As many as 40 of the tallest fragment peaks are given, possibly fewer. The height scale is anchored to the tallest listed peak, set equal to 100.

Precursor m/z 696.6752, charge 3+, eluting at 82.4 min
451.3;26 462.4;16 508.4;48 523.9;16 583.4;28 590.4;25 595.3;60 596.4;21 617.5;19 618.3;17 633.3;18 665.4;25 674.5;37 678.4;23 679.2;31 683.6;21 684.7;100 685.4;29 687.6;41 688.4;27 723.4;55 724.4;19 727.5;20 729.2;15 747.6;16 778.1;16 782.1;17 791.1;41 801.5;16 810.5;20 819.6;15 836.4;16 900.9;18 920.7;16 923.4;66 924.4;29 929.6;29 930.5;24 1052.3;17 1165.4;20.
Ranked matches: {"TETTTTSTGDGISLQSGYLR": "secure"}
Modified residues: none | Chemical formula: C86H142N24O36 | Backbone bonds with an ion: 12 of 19
Peak annotations: y(3) 451.3; y(8)++ 462.4; y(4) 508.4; b(12)++ 583.4; y(5) 595.3; y(5) isotope 596.4; y(12)++ 633.3; b(14)-H2O++ 674.5; b(14)++ or y(13)++ 683.6; y(6) 723.4; y(6) isotope 724.4; y(14)++ 727.5; b(15)++ 747.6; y(15)++ 778.1; b(16)++ 791.1; b(17)-H2O++ 810.5; b(17)++ or y(16)-H2O++ 819.6; y(7) 836.4; b(18)++ 900.9; y(8) 923.4; y(8) isotope 924.4; y(18)++ 929.6; b(11) 1052.3; b(12) 1165.4

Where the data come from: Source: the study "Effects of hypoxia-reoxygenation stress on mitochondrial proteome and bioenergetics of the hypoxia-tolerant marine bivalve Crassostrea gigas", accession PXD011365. organism=Magallana gigas. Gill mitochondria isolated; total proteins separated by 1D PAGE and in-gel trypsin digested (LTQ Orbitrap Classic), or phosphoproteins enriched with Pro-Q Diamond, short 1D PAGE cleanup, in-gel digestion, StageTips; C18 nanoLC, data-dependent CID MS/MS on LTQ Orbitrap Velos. Experimental condition: material: gill mitochondria; extract: phosphoprotein-enriched mitochondrial proteins. Proteolysis was carried out with trypsin. How were the ions fragmented? By CID. MS2 resolution: low (0.5 m/z tolerance).